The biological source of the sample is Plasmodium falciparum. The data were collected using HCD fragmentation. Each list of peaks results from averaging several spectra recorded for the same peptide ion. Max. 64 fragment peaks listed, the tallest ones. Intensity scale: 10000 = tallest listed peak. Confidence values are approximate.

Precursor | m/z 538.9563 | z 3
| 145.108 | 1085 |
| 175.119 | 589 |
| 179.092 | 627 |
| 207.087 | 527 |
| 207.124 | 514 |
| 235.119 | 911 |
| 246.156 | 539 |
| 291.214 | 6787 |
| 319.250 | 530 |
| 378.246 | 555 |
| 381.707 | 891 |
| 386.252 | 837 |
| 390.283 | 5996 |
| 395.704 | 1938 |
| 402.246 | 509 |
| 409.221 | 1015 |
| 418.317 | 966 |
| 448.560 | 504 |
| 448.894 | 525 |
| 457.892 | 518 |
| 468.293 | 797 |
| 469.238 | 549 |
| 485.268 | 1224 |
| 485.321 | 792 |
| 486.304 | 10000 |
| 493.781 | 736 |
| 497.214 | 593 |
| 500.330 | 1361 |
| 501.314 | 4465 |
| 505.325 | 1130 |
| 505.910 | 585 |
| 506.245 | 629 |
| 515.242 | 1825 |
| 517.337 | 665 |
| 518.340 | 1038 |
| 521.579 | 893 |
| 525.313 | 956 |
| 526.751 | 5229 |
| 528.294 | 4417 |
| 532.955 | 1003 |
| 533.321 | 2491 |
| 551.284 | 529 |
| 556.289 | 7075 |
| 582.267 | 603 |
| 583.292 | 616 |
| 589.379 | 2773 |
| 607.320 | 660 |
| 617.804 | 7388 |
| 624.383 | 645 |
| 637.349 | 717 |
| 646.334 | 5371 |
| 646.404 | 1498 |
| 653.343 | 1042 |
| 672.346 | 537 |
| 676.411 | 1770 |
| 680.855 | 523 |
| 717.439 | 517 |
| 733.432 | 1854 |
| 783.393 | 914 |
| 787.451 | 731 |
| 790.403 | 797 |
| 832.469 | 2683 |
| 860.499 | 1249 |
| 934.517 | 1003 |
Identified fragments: whole tag 145.108 | y1 175.119 | b2 386.252 | y4-H2O 468.293 | b7^2 485.268 | y4 486.304 | a3 505.325 | precursor-H2O^3 532.955 | b3 533.321 | y5 646.334 | b4 646.404 | b5 717.439 | y6 783.393 | b6 832.469
Best candidate: [iTRAQ4plex]-LQFIADHC[Carbamidomethyl]PTLR - 99%
Modified residues: an iTRAQ 4-plex tag on the N-terminus and carbamidomethylation on C8; Backbone bonds with an ion: 8 of 11; Order not fixed by the main ion series: L1-Q2, P9-L11